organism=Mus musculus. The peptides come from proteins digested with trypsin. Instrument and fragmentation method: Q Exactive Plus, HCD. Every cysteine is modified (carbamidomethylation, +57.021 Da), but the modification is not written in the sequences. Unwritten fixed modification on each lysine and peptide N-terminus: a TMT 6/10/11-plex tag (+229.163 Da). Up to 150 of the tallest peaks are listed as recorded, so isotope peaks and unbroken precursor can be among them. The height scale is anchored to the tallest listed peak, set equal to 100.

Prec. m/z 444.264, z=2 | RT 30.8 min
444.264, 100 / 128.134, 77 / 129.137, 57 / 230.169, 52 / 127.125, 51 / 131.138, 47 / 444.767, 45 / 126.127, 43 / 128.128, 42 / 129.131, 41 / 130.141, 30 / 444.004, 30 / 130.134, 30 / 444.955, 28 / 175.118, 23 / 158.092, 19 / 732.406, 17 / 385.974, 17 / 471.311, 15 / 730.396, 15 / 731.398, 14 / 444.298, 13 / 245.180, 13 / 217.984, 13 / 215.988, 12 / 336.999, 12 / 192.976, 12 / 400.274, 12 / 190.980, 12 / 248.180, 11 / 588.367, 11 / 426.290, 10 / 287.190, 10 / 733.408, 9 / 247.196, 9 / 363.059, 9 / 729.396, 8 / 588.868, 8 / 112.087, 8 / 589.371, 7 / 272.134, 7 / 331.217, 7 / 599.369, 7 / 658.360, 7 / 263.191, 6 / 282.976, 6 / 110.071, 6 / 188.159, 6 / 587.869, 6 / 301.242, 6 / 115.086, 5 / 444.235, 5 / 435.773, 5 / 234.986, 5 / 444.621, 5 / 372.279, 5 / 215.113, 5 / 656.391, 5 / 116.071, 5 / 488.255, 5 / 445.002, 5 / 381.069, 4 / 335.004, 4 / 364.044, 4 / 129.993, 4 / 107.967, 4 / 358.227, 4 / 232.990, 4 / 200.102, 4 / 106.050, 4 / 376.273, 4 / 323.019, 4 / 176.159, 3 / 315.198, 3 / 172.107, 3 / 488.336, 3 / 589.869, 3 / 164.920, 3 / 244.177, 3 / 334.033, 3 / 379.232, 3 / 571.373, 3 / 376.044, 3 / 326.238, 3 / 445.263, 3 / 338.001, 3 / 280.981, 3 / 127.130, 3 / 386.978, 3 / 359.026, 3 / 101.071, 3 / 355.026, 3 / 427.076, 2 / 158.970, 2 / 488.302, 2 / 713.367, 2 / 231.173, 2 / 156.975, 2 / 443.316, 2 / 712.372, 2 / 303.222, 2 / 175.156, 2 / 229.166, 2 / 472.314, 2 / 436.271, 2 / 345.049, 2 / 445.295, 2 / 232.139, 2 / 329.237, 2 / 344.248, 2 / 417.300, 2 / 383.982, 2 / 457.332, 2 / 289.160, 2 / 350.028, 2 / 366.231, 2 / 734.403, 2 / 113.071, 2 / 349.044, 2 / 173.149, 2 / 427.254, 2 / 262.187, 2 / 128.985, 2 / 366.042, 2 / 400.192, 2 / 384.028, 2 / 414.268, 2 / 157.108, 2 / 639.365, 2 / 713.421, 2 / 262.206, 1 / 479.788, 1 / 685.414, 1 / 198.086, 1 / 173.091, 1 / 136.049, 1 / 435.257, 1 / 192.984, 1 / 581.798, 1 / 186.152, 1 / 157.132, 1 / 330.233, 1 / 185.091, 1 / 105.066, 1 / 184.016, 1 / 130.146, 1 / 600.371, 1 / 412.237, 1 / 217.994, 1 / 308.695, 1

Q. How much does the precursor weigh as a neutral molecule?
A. It is 886.513 Da, since (m/z − 1.00728) × 2 gives that value.

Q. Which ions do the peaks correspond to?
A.
175.12 → y1
232.14 → y2
289.16 → y3
488.26 → y5
287.19 → b1
400.27 → b2
471.31 → b3
599.37 → b4
656.39 → b5
157.11 → y1-H2O
158.09 → y1-NH3
215.11 → y2-NH3
272.13 → y3-NH3
400.19 → y4-NH3
639.37 → b5-NH3
372.28 → a2
571.37 → a4
435.26 → precursor-H2O^2
444.26 → precursor^2
101.07 → immonium Q
112.09 → immonium R-NH3
230.17 → cleaved tag
126.13 → reporter
127.13 → reporter
127.13 → reporter
128.13 → reporter
128.13 → reporter
129.13 → reporter
129.14 → reporter
130.13 → reporter
130.14 → reporter
130.15 → reporter
131.14 → reporter
231.17 → cleaved tag isotope
444.77 → precursor^2 isotope
472.31 → b3 isotope
600.37 → b4 isotope

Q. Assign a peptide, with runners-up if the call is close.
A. {"GLAQGGR": 0.99}